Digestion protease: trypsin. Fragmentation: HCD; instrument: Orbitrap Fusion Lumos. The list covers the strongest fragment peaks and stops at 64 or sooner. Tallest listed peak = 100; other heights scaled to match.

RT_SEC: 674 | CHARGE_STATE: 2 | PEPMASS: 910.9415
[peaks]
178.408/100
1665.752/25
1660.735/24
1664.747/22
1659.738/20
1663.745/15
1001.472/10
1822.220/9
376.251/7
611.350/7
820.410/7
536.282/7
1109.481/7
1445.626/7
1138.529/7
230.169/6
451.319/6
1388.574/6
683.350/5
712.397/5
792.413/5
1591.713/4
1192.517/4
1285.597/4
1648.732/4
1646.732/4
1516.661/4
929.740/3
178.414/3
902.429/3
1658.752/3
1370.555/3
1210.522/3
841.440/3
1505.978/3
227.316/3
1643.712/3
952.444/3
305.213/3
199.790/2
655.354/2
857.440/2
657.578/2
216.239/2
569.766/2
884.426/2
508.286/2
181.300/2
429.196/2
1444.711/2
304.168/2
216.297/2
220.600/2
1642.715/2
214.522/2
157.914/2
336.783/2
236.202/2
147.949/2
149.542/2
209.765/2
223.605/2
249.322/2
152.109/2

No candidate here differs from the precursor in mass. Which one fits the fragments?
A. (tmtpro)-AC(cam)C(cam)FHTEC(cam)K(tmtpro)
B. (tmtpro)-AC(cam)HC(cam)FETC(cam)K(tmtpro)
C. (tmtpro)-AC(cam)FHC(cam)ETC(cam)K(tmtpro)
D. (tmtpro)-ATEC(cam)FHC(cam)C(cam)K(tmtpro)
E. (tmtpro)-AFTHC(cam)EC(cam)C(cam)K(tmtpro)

C, sequence (tmtpro)-AC(cam)FHC(cam)ETC(cam)K(tmtpro). Matched b and y fragment ions: 9 for A, 11 for B, 16 for C, 6 for D and 6 for E.

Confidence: high, 99%
Peak labels: 1001.472 -> y5 | 376.251 -> b1 | 611.350 -> y2 | 820.410 -> b4 | 536.282 -> b2 | 1109.481 -> b6 | 1445.626 -> y8 | 1138.529 -> y6 | 451.319 -> y1 | 683.350 -> b3 | 712.397 -> y3 | 792.413 -> a4 | 1192.517 -> b7-H2O | 1285.597 -> y7 | 902.429 -> precursor-NH3²⁺ | 1370.555 -> b8 | 1210.522 -> b7 | 841.440 -> y4 | 305.213 -> whole tag | 655.354 -> a3 | 569.766 -> y6²⁺ | 508.286 -> a2